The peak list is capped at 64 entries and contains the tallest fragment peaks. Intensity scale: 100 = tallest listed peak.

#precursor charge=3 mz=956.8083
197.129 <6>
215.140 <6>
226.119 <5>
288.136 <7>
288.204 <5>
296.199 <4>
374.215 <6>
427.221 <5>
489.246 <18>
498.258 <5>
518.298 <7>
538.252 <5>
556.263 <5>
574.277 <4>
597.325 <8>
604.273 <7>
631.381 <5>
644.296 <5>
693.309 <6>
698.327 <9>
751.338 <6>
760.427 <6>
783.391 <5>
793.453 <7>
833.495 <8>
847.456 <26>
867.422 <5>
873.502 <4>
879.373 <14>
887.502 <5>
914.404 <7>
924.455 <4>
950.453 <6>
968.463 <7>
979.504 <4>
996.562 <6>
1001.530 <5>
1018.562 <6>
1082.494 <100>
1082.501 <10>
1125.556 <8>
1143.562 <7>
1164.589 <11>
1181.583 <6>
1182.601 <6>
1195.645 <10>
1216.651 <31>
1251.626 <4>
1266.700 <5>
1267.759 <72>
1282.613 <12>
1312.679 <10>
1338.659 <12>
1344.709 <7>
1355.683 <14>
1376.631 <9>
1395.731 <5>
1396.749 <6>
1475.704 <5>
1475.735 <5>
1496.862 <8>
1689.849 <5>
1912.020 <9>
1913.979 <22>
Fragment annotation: 215.140 (a2), 288.204 (y2), 427.221 (b4-H2O), 518.298 (y4), 556.263 (b5-H2O), 574.277 (b5), 631.381 (y5), 760.427 (y6), 847.456 (y7), 1001.530 (y8-NH3), 1018.562 (y8), 1125.556 (b10-H2O), 1143.562 (b10), 1164.589 (y9-NH3), 1251.626 (y10-NH3), 1282.613 (b22-NH3++), 1338.659 (y11-NH3), 1355.683 (y11)
Leading candidate: ELTTEIDNNIEQISSYK[Carbamyl]SEITELR
Conf.: 0.40
Observed mass: 2867.403 Da

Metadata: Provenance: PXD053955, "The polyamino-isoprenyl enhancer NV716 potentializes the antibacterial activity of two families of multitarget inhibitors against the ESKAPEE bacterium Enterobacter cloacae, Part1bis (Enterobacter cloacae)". The sample material stems from Enterobacter cloacae. The sample: strain: ATCC 23355; material: cell lysate; extract: streptavidin enrichment of click-labelled proteins. Digestion protease: trypsin. The experiment used Q Exactive Plus as its mass spectrometer. Fragment m/z values are singly charged equivalents where a charge could be assigned, and as recorded otherwise.